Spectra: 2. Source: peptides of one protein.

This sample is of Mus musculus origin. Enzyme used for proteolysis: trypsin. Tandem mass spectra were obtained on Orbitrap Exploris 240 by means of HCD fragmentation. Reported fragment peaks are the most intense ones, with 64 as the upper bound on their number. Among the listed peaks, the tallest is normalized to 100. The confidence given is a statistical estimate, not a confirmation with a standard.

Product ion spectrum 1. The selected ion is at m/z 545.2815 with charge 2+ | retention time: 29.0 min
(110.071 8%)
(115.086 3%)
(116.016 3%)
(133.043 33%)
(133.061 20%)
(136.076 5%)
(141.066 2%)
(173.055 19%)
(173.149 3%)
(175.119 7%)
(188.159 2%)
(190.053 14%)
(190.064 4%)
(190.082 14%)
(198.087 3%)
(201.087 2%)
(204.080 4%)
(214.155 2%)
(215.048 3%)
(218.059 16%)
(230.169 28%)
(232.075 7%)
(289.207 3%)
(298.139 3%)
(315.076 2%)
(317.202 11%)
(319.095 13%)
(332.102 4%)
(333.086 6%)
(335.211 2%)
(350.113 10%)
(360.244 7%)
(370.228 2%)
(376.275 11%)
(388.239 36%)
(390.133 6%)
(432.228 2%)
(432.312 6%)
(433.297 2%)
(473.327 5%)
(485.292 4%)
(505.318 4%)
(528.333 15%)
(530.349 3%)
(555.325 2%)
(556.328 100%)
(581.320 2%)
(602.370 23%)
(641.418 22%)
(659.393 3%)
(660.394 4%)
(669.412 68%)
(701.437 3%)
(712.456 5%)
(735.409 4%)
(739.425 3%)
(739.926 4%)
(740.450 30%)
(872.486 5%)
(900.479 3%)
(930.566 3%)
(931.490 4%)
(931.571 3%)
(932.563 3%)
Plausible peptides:
  (tmt)-SAPALAC(cam)GN 99%
Peak annotations: y1 = 133.061 | y2 = 190.082 | y3 = 350.113 | b1 = 317.202 | b2 = 388.239 | b3 = 485.292 | b4 = 556.328 | b5 = 669.412 | b6 = 740.450 | b7 = 900.479 | y2-NH3 = 173.055 | y3-H2O = 332.102 | y3-NH3 = 333.086 | b2-H2O = 370.228 | a1 = 289.207 | a2 = 360.244 | a4 = 528.333 | a5 = 641.418 | a6 = 712.456 | a7 = 872.486 | int. C(cam)G-CO = 190.064 | int. AC(cam)-CO = 204.080 | int. C(cam)G = 218.059 | int. AC(cam) = 232.075 | immonium C(cam) = 133.043 | tag ion = 230.169

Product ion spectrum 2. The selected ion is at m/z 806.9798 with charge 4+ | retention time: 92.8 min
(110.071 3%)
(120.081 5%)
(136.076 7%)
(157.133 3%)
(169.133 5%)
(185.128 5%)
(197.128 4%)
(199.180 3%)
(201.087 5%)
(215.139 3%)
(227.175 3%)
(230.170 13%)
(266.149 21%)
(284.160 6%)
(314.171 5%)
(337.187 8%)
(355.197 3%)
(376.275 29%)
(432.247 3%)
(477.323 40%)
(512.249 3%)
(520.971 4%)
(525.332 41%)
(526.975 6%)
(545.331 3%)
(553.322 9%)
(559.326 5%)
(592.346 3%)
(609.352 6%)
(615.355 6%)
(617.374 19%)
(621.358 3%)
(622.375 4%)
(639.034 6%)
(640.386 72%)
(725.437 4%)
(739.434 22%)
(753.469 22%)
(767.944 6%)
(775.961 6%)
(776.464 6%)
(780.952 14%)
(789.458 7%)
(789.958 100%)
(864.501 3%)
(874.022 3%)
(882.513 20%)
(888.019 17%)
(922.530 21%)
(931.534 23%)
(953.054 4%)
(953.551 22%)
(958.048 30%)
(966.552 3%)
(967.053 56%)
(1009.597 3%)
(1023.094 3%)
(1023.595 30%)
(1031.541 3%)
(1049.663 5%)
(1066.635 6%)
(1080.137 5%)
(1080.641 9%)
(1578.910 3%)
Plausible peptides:
  (tmt)-AMIFK(tmt)PSPFTPVSALLLAEIYTK(tmt) 99%
Peak annotations: y1 = 376.275 | y2 = 477.323 | y3 = 640.386 | y4 = 753.469 | y5 = 882.513 | y6 = 953.551 | y7 = 1066.635 | b2 = 432.247 | b3 = 545.331 | b5 = 1049.663 | b5^2 = 525.332 | b7^2 = 617.374 | b9^2 = 739.434 | b10 = 1578.910 | b10^2 = 789.958 | b12^2 = 888.019 | b13^2 = 931.534 | b14^2 = 967.053 | b15^2 = 1023.595 | b16^2 = 1080.137 | y3-H2O = 622.375 | y5-H2O = 864.501 | b10-H2O^2 = 780.952 | b13-H2O^2 = 922.530 | b14-H2O^2 = 958.048 | int. AL-CO = 157.133 | int. PV-CO = 169.133 | int. AL = 185.128 | int. PV = 197.128 | int. LL-CO = 199.180 | int. AE = 201.087 | int. LL = 227.175 | int. PVS-H2O = 266.149 | int. PVS = 284.160 | int. LAE = 314.171 | int. PVSA = 355.197 | immonium F = 120.081 | immonium Y = 136.076 | tag ion = 230.170 | b16^2 isotope = 1080.641

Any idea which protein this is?
4-trimethylaminobutyraldehyde dehydrogenase (Aldh9a1, Q9JLJ2).

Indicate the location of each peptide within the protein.
SAPALACGN (167-175), AMIFKPSPFTPVSALLLAEIYTK (176-198).

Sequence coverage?
6% coverage, from 32 of 494 residues.